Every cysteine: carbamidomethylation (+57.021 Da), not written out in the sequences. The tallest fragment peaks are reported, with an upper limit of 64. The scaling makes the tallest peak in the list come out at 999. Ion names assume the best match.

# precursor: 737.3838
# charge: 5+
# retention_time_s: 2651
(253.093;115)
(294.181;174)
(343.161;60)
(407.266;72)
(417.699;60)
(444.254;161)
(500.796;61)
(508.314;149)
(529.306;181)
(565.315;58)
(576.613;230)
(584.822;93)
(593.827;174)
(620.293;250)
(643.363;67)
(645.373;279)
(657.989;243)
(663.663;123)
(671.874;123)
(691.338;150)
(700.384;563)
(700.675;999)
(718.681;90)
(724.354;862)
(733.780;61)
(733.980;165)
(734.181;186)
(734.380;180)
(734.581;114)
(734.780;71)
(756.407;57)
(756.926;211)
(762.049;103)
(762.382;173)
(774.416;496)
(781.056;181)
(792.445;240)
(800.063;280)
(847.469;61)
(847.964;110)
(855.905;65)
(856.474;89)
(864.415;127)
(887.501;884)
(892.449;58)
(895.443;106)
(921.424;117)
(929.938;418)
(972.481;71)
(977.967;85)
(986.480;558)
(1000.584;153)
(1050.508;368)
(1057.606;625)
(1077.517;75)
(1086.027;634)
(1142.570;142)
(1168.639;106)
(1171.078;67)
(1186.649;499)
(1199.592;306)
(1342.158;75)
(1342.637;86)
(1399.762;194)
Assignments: 253.093 b2, 294.181 y2, 343.161 int. GGVE, 407.266 y3, 417.699 b7-NH3++, 444.254 y7++, 500.796 y8++, 508.314 y4, 529.306 y9++, 576.613 b14+++, 584.822 y10-H2O++, 593.827 y10++, 620.293 b15+++, 643.363 y11++, 645.373 y5, 657.989 b16+++, 671.874 y12++, 700.384 y13++, 700.675 b17+++, 724.354 b18+++, 733.780 precursor-H2O^5, 733.980 precursor-NH3^5, 734.181 precursor-NH3^5 M+1, 734.380 precursor-NH3^5 M+2, 734.581 precursor-NH3^5 M+3, 756.407 y6-H2O, 756.926 y14++, 762.049 b19+++, 762.382 b19+++ M+1, 774.416 y6, 781.056 b20+++, 792.445 y15++, 800.063 b21+++, 847.469 y16-H2O++, 847.964 y16-NH3++, 855.905 b14-NH3++, 856.474 y16++, 864.415 b14++, 887.501 y7, 921.424 b15-NH3++, 929.938 b15++, 977.967 b16-NH3++, 986.480 b16++, 1000.584 y8, 1050.508 b17++, 1057.606 y9, 1077.517 b18-NH3++, 1086.027 b18++, 1142.570 b19++, 1168.639 y10-H2O, 1171.078 b20++, 1186.649 y10, 1199.592 b21++, 1342.158 b24++, 1399.762 y13
Ranking:
  HDGKLWNLNNYRTDMIQALGGVEGILEHTLFK - 0.99
Chemical formula: C165H256N46O48S
Theoretical neutral mass: 3681.8726 Da
Explained intensity: 94%
Protein match: Pre-mRNA-processing-splicing factor 8 (PRPF8, Q6P2Q9)
Organism: Homo sapiens
Precursor neutral mass: 3681.883 Da

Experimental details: Source species: Homo sapiens. Experimental condition: strain: HEK293T; material: cells; treatment: MAGED2 R446C bait; genotype: MAGED2 R446C. Protease: trypsin. Frag. method: HCD.